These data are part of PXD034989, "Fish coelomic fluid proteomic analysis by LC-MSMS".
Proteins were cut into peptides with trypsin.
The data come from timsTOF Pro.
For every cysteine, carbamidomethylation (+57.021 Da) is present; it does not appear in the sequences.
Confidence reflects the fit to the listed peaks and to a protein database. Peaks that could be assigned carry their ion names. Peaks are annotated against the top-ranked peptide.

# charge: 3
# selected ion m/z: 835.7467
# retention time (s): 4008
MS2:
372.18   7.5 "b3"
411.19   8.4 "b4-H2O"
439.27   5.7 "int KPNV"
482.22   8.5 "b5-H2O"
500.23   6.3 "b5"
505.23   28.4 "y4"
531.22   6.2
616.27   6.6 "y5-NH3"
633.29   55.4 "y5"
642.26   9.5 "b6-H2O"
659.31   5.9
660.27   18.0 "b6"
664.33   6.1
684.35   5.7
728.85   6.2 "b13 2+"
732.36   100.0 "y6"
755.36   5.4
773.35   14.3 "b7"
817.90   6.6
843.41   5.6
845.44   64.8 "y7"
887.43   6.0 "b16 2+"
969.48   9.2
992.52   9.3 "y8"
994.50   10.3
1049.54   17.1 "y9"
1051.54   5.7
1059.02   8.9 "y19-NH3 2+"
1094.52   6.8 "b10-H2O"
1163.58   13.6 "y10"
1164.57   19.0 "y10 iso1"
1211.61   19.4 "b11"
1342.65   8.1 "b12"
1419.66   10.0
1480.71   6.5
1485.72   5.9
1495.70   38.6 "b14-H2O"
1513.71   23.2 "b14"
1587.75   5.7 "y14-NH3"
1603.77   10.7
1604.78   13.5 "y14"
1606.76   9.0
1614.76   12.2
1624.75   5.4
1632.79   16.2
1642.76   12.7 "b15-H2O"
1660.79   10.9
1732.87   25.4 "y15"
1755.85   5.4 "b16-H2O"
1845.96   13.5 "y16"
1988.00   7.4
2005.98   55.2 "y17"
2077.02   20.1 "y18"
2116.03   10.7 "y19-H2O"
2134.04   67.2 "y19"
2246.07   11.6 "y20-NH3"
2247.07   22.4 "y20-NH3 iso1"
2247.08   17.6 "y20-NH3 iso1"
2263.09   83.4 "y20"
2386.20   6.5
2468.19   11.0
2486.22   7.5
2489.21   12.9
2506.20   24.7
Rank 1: EIEGACIKPNVMNGFIVQSNER 0.99
Mods: only the fixed ones
Formula: C106H173N31O35S2
Explained intensity: 80%
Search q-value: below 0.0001
Observed mass: 2504.218 Da
Residues whose order the peaks leave open: E1-I2, P9-V11, S19-R22